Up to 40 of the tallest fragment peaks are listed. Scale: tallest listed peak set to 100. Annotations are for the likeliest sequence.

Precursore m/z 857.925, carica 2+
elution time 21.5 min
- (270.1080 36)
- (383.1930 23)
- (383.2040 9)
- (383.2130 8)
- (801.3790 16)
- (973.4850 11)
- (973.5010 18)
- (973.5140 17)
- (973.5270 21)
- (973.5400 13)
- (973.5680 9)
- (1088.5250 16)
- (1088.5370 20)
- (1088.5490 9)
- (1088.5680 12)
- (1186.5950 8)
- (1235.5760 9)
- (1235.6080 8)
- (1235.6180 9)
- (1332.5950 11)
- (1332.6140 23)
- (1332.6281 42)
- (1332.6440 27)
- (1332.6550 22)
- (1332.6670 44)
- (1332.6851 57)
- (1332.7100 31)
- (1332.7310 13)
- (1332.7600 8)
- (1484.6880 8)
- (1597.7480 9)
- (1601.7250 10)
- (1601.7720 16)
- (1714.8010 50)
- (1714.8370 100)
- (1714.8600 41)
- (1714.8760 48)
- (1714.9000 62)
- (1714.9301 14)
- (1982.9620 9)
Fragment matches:
973.5010 → y9
1088.5370 → y10 +D
1235.6080 → y11 +F
1332.6550 → y12 +P
1601.7720 → y15 +PGD
801.3790 → y15^2
383.1930 → b4
1597.7480 → b15
1714.8370 → p
Interpretation: LPGDPFDNSSRPSQVV - 90%
Explained intensity: 25%; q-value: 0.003; Source protein: Elongation factor 2 (EEF2, P13639); Protein positions: 820-835; Organism: Homo sapiens; Neutral mass: 1713.835 Da; Stretches of unproven order: P2-D4, N8-V15

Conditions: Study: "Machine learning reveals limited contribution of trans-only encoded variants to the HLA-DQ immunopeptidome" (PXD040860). Sample organism: Homo sapiens. The sample: run type: fraction series; strain: IHW09090; material: HLA-homozygous B lymphoblastoid cells; medium: RPMI with 15% fetal bovine serum and sodium pyruvate; extract: HLA-DQ-bound peptides (SPVL3 antibody affinity eluate); fraction: RP-HPLC fraction 21. The peptides were measured without protease digestion. The peptides were measured on TripleTOF 5600.